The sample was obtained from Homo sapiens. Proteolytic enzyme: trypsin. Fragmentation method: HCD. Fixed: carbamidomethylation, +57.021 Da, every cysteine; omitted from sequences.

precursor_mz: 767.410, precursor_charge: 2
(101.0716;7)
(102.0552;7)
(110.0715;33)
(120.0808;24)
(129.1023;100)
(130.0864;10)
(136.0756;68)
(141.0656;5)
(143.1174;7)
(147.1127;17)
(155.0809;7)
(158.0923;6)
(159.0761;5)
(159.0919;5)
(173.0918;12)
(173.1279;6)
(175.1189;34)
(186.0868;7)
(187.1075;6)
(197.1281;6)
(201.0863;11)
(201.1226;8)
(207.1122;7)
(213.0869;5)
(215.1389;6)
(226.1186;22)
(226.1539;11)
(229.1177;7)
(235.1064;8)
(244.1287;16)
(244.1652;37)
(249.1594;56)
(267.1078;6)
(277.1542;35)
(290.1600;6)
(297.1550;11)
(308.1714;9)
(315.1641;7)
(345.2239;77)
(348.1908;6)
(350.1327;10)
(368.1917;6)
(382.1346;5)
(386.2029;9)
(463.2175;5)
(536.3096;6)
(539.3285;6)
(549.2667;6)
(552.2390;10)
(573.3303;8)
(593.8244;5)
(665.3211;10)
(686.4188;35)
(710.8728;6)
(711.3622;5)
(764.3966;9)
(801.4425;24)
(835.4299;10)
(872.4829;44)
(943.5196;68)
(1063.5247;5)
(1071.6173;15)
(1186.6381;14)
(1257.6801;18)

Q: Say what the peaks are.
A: 175.12 -> y1 +R, 345.22 -> y3 +GL, 573.33 -> y5 +ID, 686.42 -> y6 +I, 801.44 -> y7 +D, 872.48 -> y8 +A, 943.52 -> y9 +A, 1071.62 -> y10 +K, 536.31 -> y10++, 1186.64 -> y11 +D, 593.82 -> y11++, 1257.68 -> y12 +A, 710.87 -> y13++ +Y, 277.15 -> b2 +IY, 348.19 -> b3 +A, 463.22 -> b4 +D, 158.09 -> y1-NH3, 249.16 -> a2, 201.12 -> internal-DI-CO, 207.11 -> internal-YA-CO, 229.12 -> internal-DI, 235.11 -> internal-YA, 244.13 -> internal-DK, 315.16 -> internal-ADK, 350.13 -> internal-YAD, 386.20 -> internal-ADKA, 136.08 -> imm. Y

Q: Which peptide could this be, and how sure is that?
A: IYADKAADIIDGLR
Match confidence: 90%

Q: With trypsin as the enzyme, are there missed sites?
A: Number missed: 1, directly after K5.